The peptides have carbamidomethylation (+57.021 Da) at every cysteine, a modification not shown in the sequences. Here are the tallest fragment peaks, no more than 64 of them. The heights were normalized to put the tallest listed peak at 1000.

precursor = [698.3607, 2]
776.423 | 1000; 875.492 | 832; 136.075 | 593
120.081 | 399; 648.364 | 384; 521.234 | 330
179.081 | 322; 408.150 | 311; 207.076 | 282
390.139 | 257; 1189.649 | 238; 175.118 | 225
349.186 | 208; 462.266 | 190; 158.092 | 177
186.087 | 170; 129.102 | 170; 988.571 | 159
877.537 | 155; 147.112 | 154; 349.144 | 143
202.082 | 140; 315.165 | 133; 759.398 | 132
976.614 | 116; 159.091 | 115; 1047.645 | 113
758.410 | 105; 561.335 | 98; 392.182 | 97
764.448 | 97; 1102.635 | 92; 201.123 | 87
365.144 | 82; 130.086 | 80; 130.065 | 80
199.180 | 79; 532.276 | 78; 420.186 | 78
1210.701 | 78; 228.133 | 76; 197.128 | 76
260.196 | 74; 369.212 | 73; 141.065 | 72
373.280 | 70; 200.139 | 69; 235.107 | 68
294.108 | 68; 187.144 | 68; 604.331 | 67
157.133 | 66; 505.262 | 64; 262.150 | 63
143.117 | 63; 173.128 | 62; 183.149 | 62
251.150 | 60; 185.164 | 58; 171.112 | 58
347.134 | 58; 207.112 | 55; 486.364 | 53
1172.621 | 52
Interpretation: (carb)-YSNLVQSVLSSR - very strong, 99%
Mods: carbamylation on the N-terminus
Elemental formula: C59H98N18O21
Calculated mass: 1394.7154 Da
Precursor mass error: -6.1 ppm
Observed mass: 1394.707 Da
Residues the ladder does not order: none
Assignments: y7 (776.423), y8 (875.492), imm. Y (136.075), y6 (648.364), b4 (521.234), a1 (179.081), b3 (408.150), b1 (207.076), b3-18 (390.139), y11 (1189.649), y1 (175.118), y3 (349.186), y4 (462.266), y1-17 (158.092), y9 (988.571), int SN (202.082), int SNL (315.165), y7-17 (759.398), y7-18 (758.410), y5 (561.335), int LS (201.123), int NL (228.133), int NL-28 (200.139), b2 (294.108), y2 (262.150), int LS-28 (173.128), y11-17 (1172.621)

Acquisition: The biological source of the sample is Homo sapiens. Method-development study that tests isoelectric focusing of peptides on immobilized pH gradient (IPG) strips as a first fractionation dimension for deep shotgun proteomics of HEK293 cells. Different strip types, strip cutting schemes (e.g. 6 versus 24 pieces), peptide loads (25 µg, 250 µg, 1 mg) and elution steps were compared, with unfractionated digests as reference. Conditions of this sample: run type: fraction series; strain: HEK293; material: cells; dose: 1 mg peptide; fraction: 04. The protease here was trypsin. Fragmentation was done with HCD.